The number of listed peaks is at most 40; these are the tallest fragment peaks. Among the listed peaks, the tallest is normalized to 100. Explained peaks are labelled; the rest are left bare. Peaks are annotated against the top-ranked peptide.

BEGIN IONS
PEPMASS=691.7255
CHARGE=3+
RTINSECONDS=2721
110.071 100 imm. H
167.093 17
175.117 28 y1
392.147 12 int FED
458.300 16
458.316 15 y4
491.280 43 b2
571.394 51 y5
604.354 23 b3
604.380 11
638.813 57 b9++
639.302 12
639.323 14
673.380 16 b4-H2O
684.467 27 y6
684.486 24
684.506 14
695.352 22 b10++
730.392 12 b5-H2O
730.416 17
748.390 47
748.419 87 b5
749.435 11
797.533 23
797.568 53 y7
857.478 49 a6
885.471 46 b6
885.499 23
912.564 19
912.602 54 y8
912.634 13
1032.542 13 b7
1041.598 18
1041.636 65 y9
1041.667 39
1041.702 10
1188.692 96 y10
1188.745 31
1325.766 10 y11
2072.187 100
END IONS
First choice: (itraq8)-GELSGHFEDLLLAIVR - 0.99
PTMs: an iTRAQ 8-plex tag on the N-terminus; Formula: C87[13C]7H153N24[15N]O27; Calculated monoisotopic mass: 2072.1573 Da; Precursor mass error: -1.3 ppm; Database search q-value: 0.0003; Species: Felis catus; Precursor neutral mass: 2072.155 Da; Residues whose order the peaks leave open: G1-E2, S4-G5, A13-V15

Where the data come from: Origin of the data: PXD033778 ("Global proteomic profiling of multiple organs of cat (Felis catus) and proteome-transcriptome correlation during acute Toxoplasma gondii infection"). The sample was sourced from Felis catus. The sample: time: 7 days post-infection. Peptides were generated by digestion with trypsin. Instrument | TripleTOF 5600.